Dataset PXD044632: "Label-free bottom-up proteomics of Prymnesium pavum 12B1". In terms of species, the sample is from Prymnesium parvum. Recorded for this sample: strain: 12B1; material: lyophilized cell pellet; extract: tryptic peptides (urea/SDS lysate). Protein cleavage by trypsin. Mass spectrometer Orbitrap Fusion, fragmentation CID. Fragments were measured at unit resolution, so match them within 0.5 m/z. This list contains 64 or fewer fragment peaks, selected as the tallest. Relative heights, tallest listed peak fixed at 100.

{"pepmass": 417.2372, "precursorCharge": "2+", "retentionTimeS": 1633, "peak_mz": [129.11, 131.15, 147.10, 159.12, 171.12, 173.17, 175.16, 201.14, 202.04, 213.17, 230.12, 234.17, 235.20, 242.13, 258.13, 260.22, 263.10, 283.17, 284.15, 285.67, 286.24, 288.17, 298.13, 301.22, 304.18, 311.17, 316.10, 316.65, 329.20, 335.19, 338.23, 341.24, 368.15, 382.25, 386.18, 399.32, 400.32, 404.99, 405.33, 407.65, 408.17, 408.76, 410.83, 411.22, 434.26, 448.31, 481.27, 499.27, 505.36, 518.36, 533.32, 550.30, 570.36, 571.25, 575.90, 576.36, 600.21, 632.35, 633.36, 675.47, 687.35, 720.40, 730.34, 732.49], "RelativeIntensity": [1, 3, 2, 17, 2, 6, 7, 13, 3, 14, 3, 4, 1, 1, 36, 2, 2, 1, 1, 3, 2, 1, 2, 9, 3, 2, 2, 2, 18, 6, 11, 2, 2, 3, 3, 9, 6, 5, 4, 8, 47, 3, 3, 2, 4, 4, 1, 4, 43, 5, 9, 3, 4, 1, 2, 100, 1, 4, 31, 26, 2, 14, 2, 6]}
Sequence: TGVAGLTSK
P(correct): 0.99
Modifications: none
Intensity explained: 64%
Bonds covered: 8 of 8
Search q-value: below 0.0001
Source protein: EF-hand domain-containing protein (AB1Y20_013672, A0AB34IHZ3)
Location: 580-588
Taxon: Prymnesium parvum
Measured neutral mass: 832.460 Da
Peak annotations: 576.36 [y6], 408.17 [prec-H2O^2+], 505.36 [y5], 258.13 [b3], 675.47 [y7], 329.20 [b4], 159.12 [b2], 338.23 [y7^2+], 301.22 [a4], 335.19 [y3], 732.49 [y8], 448.31 [y4], 499.27 [b6], 234.17 [y2], 386.18 [b5], 230.12 [a3], 131.15 [a2], 311.17 [b4-H2O], 147.10 [y1], 368.15 [b5-H2O], 687.35 [b8]